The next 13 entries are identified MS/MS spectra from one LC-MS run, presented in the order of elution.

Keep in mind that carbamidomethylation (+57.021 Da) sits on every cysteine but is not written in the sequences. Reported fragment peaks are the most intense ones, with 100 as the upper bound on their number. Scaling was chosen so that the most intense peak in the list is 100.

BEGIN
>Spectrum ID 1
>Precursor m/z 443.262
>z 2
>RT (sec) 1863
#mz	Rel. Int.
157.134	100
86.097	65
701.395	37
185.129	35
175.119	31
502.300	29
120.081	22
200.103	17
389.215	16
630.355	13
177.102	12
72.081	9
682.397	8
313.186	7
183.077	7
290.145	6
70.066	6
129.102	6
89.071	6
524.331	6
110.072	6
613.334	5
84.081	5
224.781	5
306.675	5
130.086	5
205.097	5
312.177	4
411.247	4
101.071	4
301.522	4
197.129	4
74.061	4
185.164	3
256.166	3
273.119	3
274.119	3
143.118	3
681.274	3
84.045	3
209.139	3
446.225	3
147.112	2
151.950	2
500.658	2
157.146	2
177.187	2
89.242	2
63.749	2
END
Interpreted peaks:
175.119,y1 +R
290.145,y2 +D
389.215,y3 +V
502.300,y4 +I
630.355,y5 +Q
701.395,y6 +A
185.129,b2 +AI
256.166,b3 +A
273.119,y2-NH3
613.334,y5-NH3
306.675,y5-H2O(2+)
157.134,a2
200.103,int(AQ)
313.186,int(IAQ)
72.081,imm(V)
84.045,imm(Q-NH3)
86.097,imm(L/I)
101.071,imm(Q)
Match: AIAQIVDR, 99%
Bond coverage: 6 of 7; Measured neutral mass: 884.509 Da

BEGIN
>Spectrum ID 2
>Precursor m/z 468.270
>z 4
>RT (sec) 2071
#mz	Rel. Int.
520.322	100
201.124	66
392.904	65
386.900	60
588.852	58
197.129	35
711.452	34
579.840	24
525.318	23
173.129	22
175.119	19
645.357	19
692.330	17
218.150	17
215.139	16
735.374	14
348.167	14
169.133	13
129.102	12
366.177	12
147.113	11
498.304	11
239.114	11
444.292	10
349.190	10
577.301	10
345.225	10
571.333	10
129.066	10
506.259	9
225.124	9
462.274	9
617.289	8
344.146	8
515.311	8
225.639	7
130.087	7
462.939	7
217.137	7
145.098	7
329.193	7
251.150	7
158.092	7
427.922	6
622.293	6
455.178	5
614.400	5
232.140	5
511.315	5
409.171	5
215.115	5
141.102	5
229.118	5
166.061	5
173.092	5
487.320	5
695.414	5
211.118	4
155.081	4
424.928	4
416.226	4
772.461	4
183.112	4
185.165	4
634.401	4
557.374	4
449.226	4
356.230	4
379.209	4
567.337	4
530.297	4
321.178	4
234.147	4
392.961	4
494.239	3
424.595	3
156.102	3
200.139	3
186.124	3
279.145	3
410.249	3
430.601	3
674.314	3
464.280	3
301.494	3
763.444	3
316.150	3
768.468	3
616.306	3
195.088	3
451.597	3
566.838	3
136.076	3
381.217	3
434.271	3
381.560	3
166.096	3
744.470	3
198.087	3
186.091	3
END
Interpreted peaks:
147.113,y1 +K
234.147,y2 +S
321.178,y3 +S
225.124,y4(2+) +Q
506.259,y5 +G
768.468,b6
498.304,b8(2+) +LN
129.102,y1-H2O
130.087,y1-NH3
616.306,y6-H2O
617.289,y6-NH3
Match: KRLELQLNQLQGQSSK, 90%
Bond coverage: 7 of 15; Measured neutral mass: 1869.051 Da

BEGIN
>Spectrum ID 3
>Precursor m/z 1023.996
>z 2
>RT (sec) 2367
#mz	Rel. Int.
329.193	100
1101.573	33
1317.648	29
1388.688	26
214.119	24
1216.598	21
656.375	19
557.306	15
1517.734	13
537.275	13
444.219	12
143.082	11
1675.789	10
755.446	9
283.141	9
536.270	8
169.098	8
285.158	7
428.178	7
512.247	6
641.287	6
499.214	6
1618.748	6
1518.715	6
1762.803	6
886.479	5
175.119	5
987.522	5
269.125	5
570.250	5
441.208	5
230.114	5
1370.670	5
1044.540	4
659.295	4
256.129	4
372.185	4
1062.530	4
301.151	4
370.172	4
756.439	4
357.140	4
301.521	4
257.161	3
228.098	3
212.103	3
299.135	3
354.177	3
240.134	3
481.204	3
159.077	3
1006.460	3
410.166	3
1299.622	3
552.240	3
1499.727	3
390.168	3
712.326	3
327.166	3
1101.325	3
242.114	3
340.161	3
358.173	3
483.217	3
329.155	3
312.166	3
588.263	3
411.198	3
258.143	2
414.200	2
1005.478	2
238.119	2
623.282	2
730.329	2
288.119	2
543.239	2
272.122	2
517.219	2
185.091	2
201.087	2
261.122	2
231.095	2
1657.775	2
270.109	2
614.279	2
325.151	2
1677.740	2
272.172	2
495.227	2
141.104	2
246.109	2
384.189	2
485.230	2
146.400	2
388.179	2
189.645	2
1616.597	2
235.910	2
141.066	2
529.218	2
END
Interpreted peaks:
175.119,y1 +R
272.172,y2 +P
329.193,y3 +G
444.219,y4 +D
557.306,y5 +I
656.375,y6 +V
755.446,y7 +V
886.479,y8 +M
987.522,y9 +T
1044.540,y10 +G
1101.573,y11 +G
1216.598,y12 +D
1317.648,y13 +T
1388.688,y14 +A
1517.734,y15 +E
1618.748,y16 +T
1675.789,y17 +G
1762.803,y18 +S
143.082,b2 +AA
214.119,b3 +A
285.158,b4 +A
372.185,b5 +S
659.295,b8 +GTE
730.329,b9 +A
312.166,y3-NH3
1299.622,y13-H2O
1370.670,y14-H2O
1499.727,y15-H2O
1657.775,y17-H2O
354.177,b5-H2O
411.198,b6-H2O
512.247,b7-H2O
641.287,b8-H2O
712.326,b9-H2O
257.161,a4
141.066,int(AS-H2O)
159.077,int(AS)
201.087,int(EA)
212.103,int(AAS-H2O)
228.098,int(SGT-H2O)
230.114,int(AAS)
231.095,int(TE)
246.109,int(SGT)
270.109,int(DGP)
288.119,int(GTE)
301.151,int(AAAS)
Match: AAAASGTEATDGGTMVVIDGPR, 99%
Bond coverage: 20 of 21; Measured neutral mass: 2045.977 Da

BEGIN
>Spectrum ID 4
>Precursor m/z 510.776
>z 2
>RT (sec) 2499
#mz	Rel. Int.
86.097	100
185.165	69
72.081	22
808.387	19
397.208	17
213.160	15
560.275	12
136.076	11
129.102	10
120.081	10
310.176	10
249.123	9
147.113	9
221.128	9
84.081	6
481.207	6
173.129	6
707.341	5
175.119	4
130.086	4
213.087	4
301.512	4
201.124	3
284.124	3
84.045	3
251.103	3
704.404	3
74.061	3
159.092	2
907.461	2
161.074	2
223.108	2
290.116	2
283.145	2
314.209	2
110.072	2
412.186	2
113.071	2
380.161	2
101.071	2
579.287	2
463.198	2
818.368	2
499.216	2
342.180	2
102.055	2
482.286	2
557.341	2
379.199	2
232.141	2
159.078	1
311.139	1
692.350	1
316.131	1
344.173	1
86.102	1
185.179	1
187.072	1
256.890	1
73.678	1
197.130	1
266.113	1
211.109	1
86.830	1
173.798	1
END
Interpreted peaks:
147.113,y1 +K
310.176,y2 +Y
397.208,y3 +S
560.275,y4 +Y
707.341,y5 +F
808.387,y6 +T
907.461,y7 +V
213.160,b2 +IV
314.209,b3 +T
129.102,y1-H2O
130.086,y1-NH3
379.199,y3-H2O
185.165,a2
173.129,int(VT-CO)
201.124,int(VT)
221.128,int(TF-CO)
223.108,int(YS-CO)
249.123,int(TF)
251.103,int(YS)
283.145,int(FY-CO)
311.139,int(FY)
412.186,int(TFY)
499.216,int(TFYS)
72.081,imm(V)
74.061,imm(T)
84.081,imm(K-NH3)
86.097,imm(L/I)
120.081,imm(F)
136.076,imm(Y)
Match: IVTFYSYK, 99%
Bond coverage: 7 of 7; Measured neutral mass: 1019.537 Da

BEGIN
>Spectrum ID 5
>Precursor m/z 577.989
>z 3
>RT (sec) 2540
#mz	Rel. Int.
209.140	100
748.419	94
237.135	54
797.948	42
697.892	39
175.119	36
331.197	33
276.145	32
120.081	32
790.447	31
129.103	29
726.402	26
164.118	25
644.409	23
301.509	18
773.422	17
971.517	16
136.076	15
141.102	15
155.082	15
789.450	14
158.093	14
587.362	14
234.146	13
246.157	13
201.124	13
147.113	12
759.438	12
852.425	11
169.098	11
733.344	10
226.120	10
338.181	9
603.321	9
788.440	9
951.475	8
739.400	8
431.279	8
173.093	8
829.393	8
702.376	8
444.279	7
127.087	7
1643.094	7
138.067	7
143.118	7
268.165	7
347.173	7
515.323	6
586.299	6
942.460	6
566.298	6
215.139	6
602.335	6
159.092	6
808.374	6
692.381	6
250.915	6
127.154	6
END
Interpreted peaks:
175.119,y1 +R
644.409,y6
759.438,y7 +D
971.517,y9 +PD
697.892,y13(2+)
748.419,y14(2+) +T
797.948,y15(2+) +V
237.135,b2 +HV
338.181,b3 +T
158.093,y1-NH3
209.140,a2
141.102,int(PA-CO)
169.098,int(PA)
201.124,int(VT)
268.165,int(PAV)
Match: HVTPAVRPDDVLSGLR, 90%
Bond coverage: 7 of 15; Measured neutral mass: 1730.945 Da

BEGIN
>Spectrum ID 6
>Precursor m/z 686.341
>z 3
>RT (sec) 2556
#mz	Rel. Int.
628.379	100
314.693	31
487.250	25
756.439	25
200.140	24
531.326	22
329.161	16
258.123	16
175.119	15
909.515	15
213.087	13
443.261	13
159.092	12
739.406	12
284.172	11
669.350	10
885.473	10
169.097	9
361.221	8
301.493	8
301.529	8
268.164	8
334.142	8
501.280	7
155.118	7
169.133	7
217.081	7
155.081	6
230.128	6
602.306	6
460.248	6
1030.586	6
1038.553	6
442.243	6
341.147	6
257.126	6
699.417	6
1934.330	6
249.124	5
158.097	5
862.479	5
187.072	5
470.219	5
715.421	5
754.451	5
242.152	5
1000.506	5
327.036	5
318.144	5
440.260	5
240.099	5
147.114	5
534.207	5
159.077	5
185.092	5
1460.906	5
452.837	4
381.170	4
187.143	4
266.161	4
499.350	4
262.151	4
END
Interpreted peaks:
175.119,y1 +R
262.151,y2 +S
361.221,y3 +V
531.326,y5 +GL
628.379,y6 +P
314.693,y6(2+)
699.417,y7 +A
756.439,y8 +G
885.473,y9 +E
1000.506,y10 +D
258.123,b2 +WA
329.161,b3 +A
442.243,b4 +L
739.406,y8-NH3
230.128,a2
155.081,int(PG)
159.077,int(GT)
169.097,int(AP)
187.072,int(EG)
217.081,int(TD)
242.152,int(LQ)
257.126,int(QQ)
268.164,int(PGL)
159.092,imm(W)
Match: WAALQQSGGGTDEGAPGLVSR, 99%
Bond coverage: 12 of 20; Measured neutral mass: 2056.001 Da

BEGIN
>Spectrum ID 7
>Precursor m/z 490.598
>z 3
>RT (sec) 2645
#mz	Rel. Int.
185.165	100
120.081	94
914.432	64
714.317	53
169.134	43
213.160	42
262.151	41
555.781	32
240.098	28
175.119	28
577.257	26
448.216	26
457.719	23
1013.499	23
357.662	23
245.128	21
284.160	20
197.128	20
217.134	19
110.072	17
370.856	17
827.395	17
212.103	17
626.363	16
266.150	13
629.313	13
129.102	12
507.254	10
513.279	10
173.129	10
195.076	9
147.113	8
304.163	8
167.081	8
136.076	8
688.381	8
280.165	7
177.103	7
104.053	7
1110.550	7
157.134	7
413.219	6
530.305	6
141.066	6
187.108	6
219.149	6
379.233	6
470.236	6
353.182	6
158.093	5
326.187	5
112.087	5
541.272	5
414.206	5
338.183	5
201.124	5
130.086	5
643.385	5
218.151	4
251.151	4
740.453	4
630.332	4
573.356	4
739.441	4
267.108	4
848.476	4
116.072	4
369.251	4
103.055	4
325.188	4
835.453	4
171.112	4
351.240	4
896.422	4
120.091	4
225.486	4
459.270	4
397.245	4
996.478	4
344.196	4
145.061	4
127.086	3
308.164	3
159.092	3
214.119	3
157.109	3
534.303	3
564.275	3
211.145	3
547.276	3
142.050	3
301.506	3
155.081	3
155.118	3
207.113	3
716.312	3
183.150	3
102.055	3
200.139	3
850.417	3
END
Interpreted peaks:
175.119,y1 +R
262.151,y2 +S
448.216,y4 +GE
577.257,y5 +E
714.317,y6 +H
357.662,y6(2+)
827.395,y7 +I
414.206,y7(2+)
914.432,y8 +S
457.719,y8(2+)
1013.499,y9 +V
507.254,y9(2+)
1110.550,y10 +P
555.781,y10(2+)
370.856,y10(3+)
629.313,y11(2+) +F
213.160,b2 +IV
643.385,b6
157.109,y1-H2O
158.093,y1-NH3
245.128,y2-NH3
896.422,y8-H2O
996.478,y9-NH3
185.165,a2
169.134,int(PV-CO)
173.129,int(SI-CO)
187.108,int(VS)
197.128,int(PV)
201.124,int(SI)
251.151,int(IH)
266.150,int(PVS-H2O)
267.108,int(HE)
284.160,int(PVS)
338.183,int(SIH)
344.196,int(VFP)
397.245,int(PVSI)
534.303,int(PVSIH)
102.055,imm(E)
110.072,imm(H)
112.087,imm(R-NH3)
120.081,imm(F)
Match: IVFPVSIHEGESR, 99%
Bond coverage: 10 of 12; Measured neutral mass: 1468.772 Da

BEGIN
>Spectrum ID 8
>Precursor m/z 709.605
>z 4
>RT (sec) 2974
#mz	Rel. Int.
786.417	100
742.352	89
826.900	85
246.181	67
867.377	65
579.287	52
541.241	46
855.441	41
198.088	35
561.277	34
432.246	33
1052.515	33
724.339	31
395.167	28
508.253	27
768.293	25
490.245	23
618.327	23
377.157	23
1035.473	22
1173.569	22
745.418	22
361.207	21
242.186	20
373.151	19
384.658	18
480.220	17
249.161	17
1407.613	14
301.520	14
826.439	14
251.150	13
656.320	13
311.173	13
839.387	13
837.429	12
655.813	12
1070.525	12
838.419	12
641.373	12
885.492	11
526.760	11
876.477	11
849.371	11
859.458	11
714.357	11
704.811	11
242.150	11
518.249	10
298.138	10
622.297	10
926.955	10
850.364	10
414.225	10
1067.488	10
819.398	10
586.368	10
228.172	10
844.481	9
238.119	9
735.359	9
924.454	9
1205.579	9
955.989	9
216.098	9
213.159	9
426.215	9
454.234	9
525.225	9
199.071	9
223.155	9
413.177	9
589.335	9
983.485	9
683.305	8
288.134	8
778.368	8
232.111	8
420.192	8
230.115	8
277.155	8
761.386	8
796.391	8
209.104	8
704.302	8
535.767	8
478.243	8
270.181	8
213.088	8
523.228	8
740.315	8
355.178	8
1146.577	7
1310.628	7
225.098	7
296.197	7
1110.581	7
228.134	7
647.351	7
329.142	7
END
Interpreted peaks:
246.181,y2 +VK
361.207,y3 +D
432.246,y4 +A
618.327,y5 +W
786.417,y7 +PA
885.492,y8 +V
1173.569,y10 +CQ
1310.628,y11 +H
655.813,y11(2+)
490.245,y13(3+) +AS
778.368,y14(2+) +S
826.900,y15(2+) +P
926.955,y17(2+) +SL
395.167,b3 +EQH
198.088,b3(2+)
508.253,b4 +L
579.287,b5 +A
742.352,b6 +Y
855.441,b7 +I
983.485,b8 +Q
1070.525,b9 +S
535.767,b9(2+)
228.172,y2-H2O
377.157,b3-H2O
561.277,b5-H2O
724.339,b6-H2O
837.429,b7-H2O
838.419,b7-NH3
1052.515,b9-H2O
526.760,b9-H2O(2+)
230.115,a2
714.357,a6
216.098,int(QS)
223.155,int(HL-CO)
225.098,int(SH)
228.134,int(QV)
242.150,int(IQ)
249.161,int(YI-CO)
251.150,int(HL)
277.155,int(YI)
355.178,int(PAW)
373.151,int(WAD)
426.215,int(PAWA)
480.220,int(PSASH)
525.225,int(HCQV)
541.241,int(PAWAD)
656.320,y11(2+) M+1
Match: EQHLAYIQSLPSASHCQVPAWADVK, 99%
Bond coverage: 18 of 24; Measured neutral mass: 2834.391 Da

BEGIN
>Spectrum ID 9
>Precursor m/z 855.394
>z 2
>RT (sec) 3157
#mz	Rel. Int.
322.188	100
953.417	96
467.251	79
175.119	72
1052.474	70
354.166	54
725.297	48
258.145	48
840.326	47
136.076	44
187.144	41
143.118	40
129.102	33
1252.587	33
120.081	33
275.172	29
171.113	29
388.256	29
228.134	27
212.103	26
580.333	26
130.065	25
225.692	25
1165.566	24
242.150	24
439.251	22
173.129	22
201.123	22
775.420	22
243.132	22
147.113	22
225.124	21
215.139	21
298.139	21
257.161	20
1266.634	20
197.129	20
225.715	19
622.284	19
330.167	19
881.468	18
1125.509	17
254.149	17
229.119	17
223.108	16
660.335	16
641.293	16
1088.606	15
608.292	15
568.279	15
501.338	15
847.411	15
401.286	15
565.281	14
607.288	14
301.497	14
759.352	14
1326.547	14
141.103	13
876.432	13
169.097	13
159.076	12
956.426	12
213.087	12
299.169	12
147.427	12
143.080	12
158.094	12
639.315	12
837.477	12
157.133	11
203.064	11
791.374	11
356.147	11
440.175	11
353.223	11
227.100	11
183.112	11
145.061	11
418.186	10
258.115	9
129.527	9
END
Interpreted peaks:
175.119,y1 +R
322.188,y2 +F
565.281,y5 +GAD
725.297,y6 +C
840.326,y7 +D
953.417,y8 +L
1052.474,y9 +V
1165.566,y10 +L
1252.587,y11 +S
171.113,b2 +GL
228.134,b3 +G
158.094,y1-NH3
440.175,b5-H2O
143.118,a2
120.081,imm(F)
Match: GLGDDSLVLDCGADFR, 99%
Bond coverage: 11 of 15; Measured neutral mass: 1708.773 Da

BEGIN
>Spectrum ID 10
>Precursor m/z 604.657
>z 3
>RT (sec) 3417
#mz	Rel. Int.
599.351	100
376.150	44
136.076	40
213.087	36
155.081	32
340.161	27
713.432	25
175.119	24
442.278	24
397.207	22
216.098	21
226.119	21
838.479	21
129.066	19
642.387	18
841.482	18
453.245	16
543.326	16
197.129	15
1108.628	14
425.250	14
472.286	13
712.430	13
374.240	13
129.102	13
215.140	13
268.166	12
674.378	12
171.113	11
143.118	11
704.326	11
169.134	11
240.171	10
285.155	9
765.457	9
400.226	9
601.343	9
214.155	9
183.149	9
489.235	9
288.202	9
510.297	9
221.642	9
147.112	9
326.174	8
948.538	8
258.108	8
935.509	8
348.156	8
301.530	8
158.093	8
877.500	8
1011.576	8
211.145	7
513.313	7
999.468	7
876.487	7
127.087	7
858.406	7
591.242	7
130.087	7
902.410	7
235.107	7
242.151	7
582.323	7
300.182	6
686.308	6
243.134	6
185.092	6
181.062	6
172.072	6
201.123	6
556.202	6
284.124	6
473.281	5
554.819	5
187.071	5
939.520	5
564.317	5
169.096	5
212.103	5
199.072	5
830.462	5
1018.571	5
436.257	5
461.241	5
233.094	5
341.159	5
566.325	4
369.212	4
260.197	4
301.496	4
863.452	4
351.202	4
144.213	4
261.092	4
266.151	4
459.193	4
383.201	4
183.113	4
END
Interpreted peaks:
147.112,y1 +K
260.197,y2 +L
374.240,y3 +N
599.351,y5 +PQ
300.182,y5(2+)
712.430,y6 +L
841.482,y7 +E
1011.576,y9 +GI
1108.628,y10 +P
554.819,y10(2+)
216.098,b2 +TN
591.242,b5 +PDY
704.326,b6 +L
858.406,b8 +PG
129.102,y1-H2O
130.087,y1-NH3
582.323,y5-NH3
199.072,b2-NH3
686.308,b6-H2O
285.155,a3
268.166,int(LPG)
340.161,int(PQN)
376.150,int(PDY)
397.207,int(PGIE)
453.245,int(LPQN)
489.235,int(PDYL)
136.076,imm(Y)
Match: TNPDYLPGIELPQNLK, 99%
Bond coverage: 11 of 15; Measured neutral mass: 1810.949 Da

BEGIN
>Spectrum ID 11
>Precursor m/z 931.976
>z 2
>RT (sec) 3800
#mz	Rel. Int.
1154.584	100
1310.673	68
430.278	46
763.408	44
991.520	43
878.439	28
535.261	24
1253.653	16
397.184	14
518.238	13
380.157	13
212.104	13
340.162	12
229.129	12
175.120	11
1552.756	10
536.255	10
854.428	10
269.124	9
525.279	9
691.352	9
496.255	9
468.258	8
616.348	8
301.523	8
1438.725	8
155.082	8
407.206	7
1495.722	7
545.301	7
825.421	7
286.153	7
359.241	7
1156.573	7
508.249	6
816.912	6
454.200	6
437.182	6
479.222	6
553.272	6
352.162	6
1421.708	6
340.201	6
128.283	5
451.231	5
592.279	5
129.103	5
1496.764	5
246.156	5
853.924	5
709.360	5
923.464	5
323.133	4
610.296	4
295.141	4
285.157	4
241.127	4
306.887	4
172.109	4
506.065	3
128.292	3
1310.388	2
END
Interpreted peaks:
175.120,y1 +R
246.156,y2 +A
359.241,y3 +L
430.278,y4 +A
545.301,y5 +D
616.348,y6 +A
763.408,y7 +F
878.439,y8 +D
991.520,y9 +L
496.255,y9(2+)
1154.584,y10 +Y
1253.653,y11 +V
1310.673,y12 +G
1438.725,y13 +Q
1552.756,y15 +GG
825.421,y16(2+) +P
853.924,y17(2+) +G
553.272,b7
610.296,b8 +G
709.360,b9 +V
229.129,y2-NH3
1421.708,y13-NH3
816.912,y16-NH3(2+)
407.206,b6-H2O
535.261,b7-H2O
536.255,b7-NH3
592.279,b8-H2O
691.352,b9-H2O
854.428,b10-H2O
129.103,a2
525.279,a7
923.464,p-NH3(2+)
155.082,int(GP)
212.104,int(GPG)
269.124,int(GPGG)
285.157,int(QGV)
340.162,int(PGGQ)
397.184,int(PGGQG)
Match: GVGPGGQGVYLDFADALAR, 99%
Bond coverage: 16 of 18; Measured neutral mass: 1861.937 Da

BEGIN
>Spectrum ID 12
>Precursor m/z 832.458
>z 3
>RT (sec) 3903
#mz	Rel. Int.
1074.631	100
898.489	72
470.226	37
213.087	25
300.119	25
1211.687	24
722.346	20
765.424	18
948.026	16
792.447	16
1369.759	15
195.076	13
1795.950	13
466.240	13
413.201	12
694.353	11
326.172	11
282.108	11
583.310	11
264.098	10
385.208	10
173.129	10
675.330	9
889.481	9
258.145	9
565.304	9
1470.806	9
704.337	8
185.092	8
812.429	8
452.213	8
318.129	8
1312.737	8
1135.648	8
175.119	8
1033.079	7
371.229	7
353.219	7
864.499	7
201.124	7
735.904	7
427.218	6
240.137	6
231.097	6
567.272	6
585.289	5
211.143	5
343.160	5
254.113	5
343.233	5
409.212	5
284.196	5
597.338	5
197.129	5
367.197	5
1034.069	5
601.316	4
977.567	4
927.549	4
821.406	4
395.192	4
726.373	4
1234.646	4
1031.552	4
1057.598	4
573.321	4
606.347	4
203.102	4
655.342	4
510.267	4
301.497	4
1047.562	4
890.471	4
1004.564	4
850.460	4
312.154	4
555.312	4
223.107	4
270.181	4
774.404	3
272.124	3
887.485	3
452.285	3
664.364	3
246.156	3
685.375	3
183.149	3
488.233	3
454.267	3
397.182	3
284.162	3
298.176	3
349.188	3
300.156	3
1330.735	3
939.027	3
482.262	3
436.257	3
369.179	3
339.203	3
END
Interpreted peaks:
175.119,y1 +R
246.156,y2 +A
466.240,y4 +GY
565.304,y5 +V
765.424,y7 +SL
864.499,y8 +V
977.567,y9 +L
1074.631,y10 +P
1211.687,y11 +H
606.347,y11(2+)
1312.737,y12 +T
1369.759,y13 +G
685.375,y13(2+)
1470.806,y14 +T
735.904,y14(2+)
792.447,y15(2+) +L
1795.950,y17 +PD
898.489,y17(2+)
948.026,y18(2+) +V
1004.564,y19(2+) +L
1033.079,y20(2+) +G
231.097,b2 +ET
318.129,b3 +S
488.233,b5 +LG
601.316,b6 +L
1057.598,y10-NH3
597.338,y11-H2O(2+)
889.481,y17-H2O(2+)
939.027,y18-H2O(2+)
213.087,b2-H2O
300.119,b3-H2O
413.201,b4-H2O
470.226,b5-H2O
583.310,b6-H2O
203.102,a2
573.321,a6
173.129,int(SL-CO)
183.149,int(PL-CO)
197.129,int(VP)
201.124,int(SL)
211.143,int(PL)
258.145,int(SLG)
270.181,int(GLV)
284.196,int(LGL)
312.154,int(VPD)
326.172,int(PDL)
371.229,int(SLGL)
397.182,int(TGTH)
427.218,int(PDLT)
585.289,int(PDLTGT)
Match: ETSLGLVPDLTGTHPLVSLVGYAR, 99%
Bond coverage: 19 of 23; Measured neutral mass: 2494.352 Da

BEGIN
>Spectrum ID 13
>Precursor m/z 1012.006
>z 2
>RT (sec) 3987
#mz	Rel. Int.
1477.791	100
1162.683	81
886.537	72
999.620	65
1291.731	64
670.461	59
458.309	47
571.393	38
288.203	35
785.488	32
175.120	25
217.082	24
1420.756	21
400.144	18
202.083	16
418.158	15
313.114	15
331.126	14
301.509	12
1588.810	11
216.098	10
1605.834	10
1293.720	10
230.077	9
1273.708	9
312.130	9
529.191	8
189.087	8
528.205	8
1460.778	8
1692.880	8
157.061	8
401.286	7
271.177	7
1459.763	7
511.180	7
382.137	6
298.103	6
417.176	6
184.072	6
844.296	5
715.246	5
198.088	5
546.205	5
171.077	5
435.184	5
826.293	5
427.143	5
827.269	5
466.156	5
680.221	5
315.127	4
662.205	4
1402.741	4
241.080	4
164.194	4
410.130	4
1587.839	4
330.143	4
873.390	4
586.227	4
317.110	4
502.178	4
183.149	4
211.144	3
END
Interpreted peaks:
175.120,y1 +R
288.203,y2 +L
401.286,y3 +I
458.309,y4 +G
571.393,y5 +L
670.461,y6 +V
785.488,y7 +D
886.537,y8 +T
999.620,y9 +L
1162.683,y10 +Y
1291.731,y11 +E
1477.791,y13 +GE
1692.880,y15 +SQ
217.082,b2 +TD
331.126,b3 +N
418.158,b4 +S
271.177,y2-NH3
1273.708,y11-H2O
1587.839,y14-H2O
1588.810,y14-NH3
313.114,b3-H2O
400.144,b4-H2O
528.205,b5-H2O
529.191,b5-NH3
715.246,b7-NH3
844.296,b8-NH3
189.087,a2
184.072,int(NS-H2O)
198.088,int(SQ-H2O)
202.083,int(NS)
216.098,int(SQ)
230.077,int(DN)
312.130,int(NSQ-H2O)
317.110,int(DNS)
330.143,int(NSQ)
Match: TDNSQGEEYLTDVLGILR, 99%
Bond coverage: 15 of 17; Measured neutral mass: 2021.997 Da

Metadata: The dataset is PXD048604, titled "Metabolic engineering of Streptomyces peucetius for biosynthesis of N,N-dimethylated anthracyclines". Biological source: Streptomyces peucetius subsp. caesius. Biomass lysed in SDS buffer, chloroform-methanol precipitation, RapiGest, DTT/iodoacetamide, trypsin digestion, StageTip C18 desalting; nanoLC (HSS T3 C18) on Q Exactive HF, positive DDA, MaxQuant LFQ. The proteins underwent trypsin digestion. Mass spectrometer: Q Exactive HF. Fragmentation method: HCD.